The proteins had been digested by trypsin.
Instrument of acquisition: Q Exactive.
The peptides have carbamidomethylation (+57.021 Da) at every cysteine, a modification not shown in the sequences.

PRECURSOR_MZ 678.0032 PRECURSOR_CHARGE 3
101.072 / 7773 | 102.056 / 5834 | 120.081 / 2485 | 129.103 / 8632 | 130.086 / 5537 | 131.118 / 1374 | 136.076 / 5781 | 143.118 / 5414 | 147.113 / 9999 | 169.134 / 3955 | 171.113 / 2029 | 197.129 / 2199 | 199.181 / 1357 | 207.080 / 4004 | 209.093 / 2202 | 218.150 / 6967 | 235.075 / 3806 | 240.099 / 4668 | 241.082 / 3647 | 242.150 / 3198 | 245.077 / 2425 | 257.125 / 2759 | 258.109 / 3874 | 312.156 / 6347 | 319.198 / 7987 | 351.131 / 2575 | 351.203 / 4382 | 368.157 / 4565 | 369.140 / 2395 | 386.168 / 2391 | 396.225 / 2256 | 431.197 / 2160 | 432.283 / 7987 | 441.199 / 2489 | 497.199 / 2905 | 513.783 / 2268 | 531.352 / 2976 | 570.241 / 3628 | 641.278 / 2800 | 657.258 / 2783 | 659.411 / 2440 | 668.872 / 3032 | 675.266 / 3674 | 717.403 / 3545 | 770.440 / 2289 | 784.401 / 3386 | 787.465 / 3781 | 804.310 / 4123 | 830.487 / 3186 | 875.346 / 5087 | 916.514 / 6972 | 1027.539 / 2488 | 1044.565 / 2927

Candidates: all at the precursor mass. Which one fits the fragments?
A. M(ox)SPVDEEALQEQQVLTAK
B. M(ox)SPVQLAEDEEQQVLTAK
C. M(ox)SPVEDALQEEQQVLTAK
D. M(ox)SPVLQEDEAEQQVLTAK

A, i.e. M(ox)SPVDEEALQEQQVLTAK. The b and y ion matches total 14 for A, 10 for B, 11 for C and 10 for D.

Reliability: 0.99
Fragment assignments:
imm(Q): 101.07
imm(E): 102.06
y(1)-H2O+: 129.10
y(1)-NH3+: 130.09
y(1)+: 147.11
PV-CO internal: 169.13
PV internal: 197.13
a(2)+: 207.08
y(2)+: 218.15
b(2)+: 235.08
QE-H2O internal: 240.10
LQ internal: 242.15
DE internal: 245.08
QQ internal: 257.13
QE internal: 258.11
PVD internal: 312.16
y(3)+: 319.20
QEQ-H2O internal: 368.16
QEQ internal: 386.17
b(4)+: 431.20
y(4)+: 432.28
PVDE internal: 441.20
y(9)-H2O++: 513.78
y(5)+: 531.35
PVDEE internal: 570.24
PVDEEA internal: 641.28
b(6)-H2O+: 657.26
y(6)+: 659.41
b(6)+: 675.27
y(7)-NH3+: 770.44
y(7)+: 787.47
b(7)+: 804.31
b(8)+: 875.35
y(8)+: 916.51
y(9)-NH3+: 1027.54
y(9)+: 1044.57